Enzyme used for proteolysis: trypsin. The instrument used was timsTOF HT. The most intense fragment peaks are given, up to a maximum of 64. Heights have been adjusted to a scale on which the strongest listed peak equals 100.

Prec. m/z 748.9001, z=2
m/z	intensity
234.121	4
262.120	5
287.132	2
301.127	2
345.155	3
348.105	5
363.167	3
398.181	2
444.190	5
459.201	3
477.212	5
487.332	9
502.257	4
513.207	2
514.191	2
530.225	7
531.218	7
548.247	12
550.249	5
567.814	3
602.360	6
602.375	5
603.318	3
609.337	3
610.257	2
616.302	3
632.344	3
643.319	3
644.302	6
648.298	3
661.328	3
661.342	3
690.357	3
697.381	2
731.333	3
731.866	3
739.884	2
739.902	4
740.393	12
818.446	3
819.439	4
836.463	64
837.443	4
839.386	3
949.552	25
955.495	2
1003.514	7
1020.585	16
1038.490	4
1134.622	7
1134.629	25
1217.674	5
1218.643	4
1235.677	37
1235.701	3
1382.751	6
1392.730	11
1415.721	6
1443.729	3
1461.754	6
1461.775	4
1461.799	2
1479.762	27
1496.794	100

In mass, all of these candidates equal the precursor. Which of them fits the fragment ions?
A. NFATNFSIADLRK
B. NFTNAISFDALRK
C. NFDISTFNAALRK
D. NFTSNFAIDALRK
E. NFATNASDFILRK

(B)
Compare the matched b and y ions: 6 for A, 14 for B, 4 for C, 8 for D and 5 for E.

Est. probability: 99%
Marked peaks: 234.121 a2 | 262.120 b2 | 345.155 b3-H2O | 363.167 b3 | 459.201 b4-H2O | 477.212 b4 | 487.332 y4 | 531.218 b5-NH3 | 548.247 b5 | 567.814 y10++ | 602.360 y5 | 609.337 y11-H2O++ | 643.319 b6-H2O | 644.302 b6-NH3 | 661.328 b6 | 731.333 b7-NH3 | 739.884 parent-H2O++ | 740.393 parent-NH3++ | 818.446 y7-H2O | 819.439 y7-NH3 | 836.463 y7 | 949.552 y8 | 1020.585 y9 | 1134.629 y10 | 1217.674 y11-H2O | 1218.643 y11-NH3 | 1235.677 y11 | 1382.751 y12 | 1496.794 parent